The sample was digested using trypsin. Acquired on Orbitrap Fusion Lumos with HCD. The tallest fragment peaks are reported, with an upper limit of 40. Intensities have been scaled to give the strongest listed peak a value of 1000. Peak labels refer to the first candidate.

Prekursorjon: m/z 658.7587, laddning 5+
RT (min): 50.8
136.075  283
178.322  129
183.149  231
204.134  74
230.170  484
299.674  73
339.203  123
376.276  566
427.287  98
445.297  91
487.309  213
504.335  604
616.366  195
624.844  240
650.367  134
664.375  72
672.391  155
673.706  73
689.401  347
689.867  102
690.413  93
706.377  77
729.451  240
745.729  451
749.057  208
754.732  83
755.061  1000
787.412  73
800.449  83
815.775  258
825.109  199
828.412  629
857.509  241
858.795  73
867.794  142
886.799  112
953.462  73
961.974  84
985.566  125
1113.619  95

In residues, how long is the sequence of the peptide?
A total of 21 residues.

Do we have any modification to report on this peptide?
Yes, a TMT 6/10/11-plex tag on K4, a TMT 6/10/11-plex tag on K14 and a TMT 6/10/11-plex tag on K21.

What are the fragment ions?
  376.276 y1
  504.335 y2
  624.844 b8(2+)
  828.412 b11(2+)
  953.462 b13(2+)
  755.061 b14(3+)
  787.412 b15(3+)
  825.109 b16(3+)
  867.794 b17(3+)
  886.799 b18(3+)
  487.309 y2-17
  672.391 y4-17
  800.449 y5-17
  339.203 internal PIQ
  427.287 internal SK(tmt)-18
  445.297 internal SK(tmt)
  136.075 immonium Y
  230.170 cleaved tag

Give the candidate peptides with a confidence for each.
EDYK(tmt)VRIDEYDYSK(tmt)PIQGQQK(tmt)
Reliability: firm, 99%

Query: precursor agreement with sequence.
The error is -0.8 ppm relative to the theoretical m/z of 658.7593.

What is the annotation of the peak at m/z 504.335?
Ion: y2. m/z: 504.335. Corresponds to the last 2 residues (QK), charge 1+.

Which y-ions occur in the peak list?
y1 and y2.

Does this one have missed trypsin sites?
Number missed: 2, directly after K4 and R6.